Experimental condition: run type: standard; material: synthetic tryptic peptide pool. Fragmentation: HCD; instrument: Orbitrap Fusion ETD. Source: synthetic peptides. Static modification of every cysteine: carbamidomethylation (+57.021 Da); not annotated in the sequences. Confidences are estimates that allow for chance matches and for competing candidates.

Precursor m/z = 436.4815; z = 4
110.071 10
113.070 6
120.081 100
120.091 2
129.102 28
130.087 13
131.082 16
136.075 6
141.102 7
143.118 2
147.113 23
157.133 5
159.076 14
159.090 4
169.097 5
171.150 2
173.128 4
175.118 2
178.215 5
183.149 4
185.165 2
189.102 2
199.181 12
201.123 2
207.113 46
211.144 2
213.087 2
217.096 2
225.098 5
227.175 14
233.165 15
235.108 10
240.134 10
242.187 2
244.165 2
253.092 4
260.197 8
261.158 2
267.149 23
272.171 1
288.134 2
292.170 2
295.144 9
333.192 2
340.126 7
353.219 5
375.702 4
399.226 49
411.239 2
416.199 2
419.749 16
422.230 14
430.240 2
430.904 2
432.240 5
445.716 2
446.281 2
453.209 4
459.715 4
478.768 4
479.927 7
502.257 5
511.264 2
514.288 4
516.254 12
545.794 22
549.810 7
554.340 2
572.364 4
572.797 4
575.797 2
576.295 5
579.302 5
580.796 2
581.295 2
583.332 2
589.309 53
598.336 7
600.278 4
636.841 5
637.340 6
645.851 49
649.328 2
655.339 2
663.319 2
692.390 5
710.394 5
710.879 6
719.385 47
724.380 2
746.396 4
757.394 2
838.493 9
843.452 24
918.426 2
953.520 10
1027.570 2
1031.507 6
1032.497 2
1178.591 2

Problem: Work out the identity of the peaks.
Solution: 120.081 [F immonium], 589.309 [y9²⁺], 645.851 [y10²⁺], 719.385 [y11²⁺], 207.113 [internal SF-CO], 129.102 [y1-H2O], 267.149 [internal FF-CO], 147.113 [y1], 545.794 [y8²⁺], 131.082 [a2], 419.749 [y6²⁺], 233.165 [internal FL-CO], 159.076 [b2], 130.087 [y1-NH3], 110.071 [H immonium], 953.520 [y7], 235.108 [internal SF], 838.493 [y6], 295.144 [internal FF], 260.197 [y2], 479.927 [y11³⁺], 340.126 [internal SHD], 710.879 [y11-NH3²⁺], 637.340 [y10-NH3²⁺], 225.098 [internal SH], 432.240 [internal QRF], 636.841 [y10-H2O²⁺], 579.302 [internal QRFF], 173.128 [internal LS-CO], 253.092 [internal HD], 453.209 [b4], 201.123 [internal LS], 581.295 [y9-NH3²⁺ M+1], 430.904 [y10³⁺], 242.187 [y2-H2O], 261.158 [internal FL], 288.134 [b3-H2O], 411.239 [y6-NH3²⁺], 580.796 [y9-NH3²⁺], 217.096 [internal SF-H2O]

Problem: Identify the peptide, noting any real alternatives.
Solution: ASFFLSHDQRFFLK
Conf.: near certain, 99%

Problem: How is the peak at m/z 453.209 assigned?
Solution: mz=453.209; ion=b4; description=the first 4 residues (ASFF), charge 1+